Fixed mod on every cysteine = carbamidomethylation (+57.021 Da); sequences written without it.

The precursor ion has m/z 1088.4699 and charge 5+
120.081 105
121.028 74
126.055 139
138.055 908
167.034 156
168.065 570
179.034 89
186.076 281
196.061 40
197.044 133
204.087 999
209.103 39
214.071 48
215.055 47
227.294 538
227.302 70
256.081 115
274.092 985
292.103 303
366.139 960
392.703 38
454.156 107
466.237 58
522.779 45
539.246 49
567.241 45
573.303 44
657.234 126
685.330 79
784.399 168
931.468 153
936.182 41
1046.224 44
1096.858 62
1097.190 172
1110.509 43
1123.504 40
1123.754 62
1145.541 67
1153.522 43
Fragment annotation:
120.081: F immonium
138.055: HexNAc fragment
168.065: HexNAc-2H2O
186.076: HexNAc-H2O
204.087: HexNAc
209.103: b2
274.092: NeuAc-H2O
292.103: NeuAc
366.139: HexHexNAc
392.703: b7++
466.237: b8++
522.779: b9++
573.303: b10++
657.234: HexHexNAcNeuAc
685.330: b6
784.399: b7
931.468: b8
1096.858: Y1+++
1097.190: Y1+++ isotope
1145.541: Y1+Fuc+++
Candidate peptides:
  HAELSFVFLTDGVTGN(HexNAc4Hex5Fuc1NeuAc2)DSLHESAHSMRK at M+2 | highly likely
Modified residues: an N-glycan of composition HexNAc4Hex5Fuc1NeuAc2 on N16 | Formula: C223H351N45O109S | Calculated monoisotopic mass: 5435.3027 Da | Explained intensity: 76% | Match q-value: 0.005 | Stretches of unproven order: H1-A2, E3-F6, D11-K28

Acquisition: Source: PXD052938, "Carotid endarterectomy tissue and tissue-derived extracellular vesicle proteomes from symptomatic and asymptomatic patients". Sampled organism(s): Homo sapiens. Carotid endarterectomy specimens from symptomatic and asymptomatic patients were dissected into the maximally diseased plaque zone and adjacent marginal zones. Extracellular vesicles were isolated from each region and profiled by label-free proteomics alongside a subset of intact tissues. The aim is to see how the plaque vesicle proteome differs by symptom status and tissue region. Proteins were digested with trypsin. Tandem mass spectra were obtained on Orbitrap Exploris 480 by means of HCD fragmentation.